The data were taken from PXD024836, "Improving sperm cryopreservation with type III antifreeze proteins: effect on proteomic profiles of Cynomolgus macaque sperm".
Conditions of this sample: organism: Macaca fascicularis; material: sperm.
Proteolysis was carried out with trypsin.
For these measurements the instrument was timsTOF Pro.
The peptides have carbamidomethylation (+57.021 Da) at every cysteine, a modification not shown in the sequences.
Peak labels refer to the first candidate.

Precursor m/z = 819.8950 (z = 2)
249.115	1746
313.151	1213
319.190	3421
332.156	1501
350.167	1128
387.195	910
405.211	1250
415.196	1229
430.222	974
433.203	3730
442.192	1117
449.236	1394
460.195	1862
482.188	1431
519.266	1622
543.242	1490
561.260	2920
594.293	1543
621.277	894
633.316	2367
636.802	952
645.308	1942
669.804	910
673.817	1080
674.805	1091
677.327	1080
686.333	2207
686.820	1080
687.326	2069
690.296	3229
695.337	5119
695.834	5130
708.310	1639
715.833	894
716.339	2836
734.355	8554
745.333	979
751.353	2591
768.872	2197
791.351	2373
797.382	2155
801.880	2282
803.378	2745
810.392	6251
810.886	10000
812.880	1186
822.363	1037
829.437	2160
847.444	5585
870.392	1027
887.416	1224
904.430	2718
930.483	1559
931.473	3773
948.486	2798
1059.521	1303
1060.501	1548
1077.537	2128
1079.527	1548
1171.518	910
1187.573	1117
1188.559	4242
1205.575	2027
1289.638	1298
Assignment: unassigned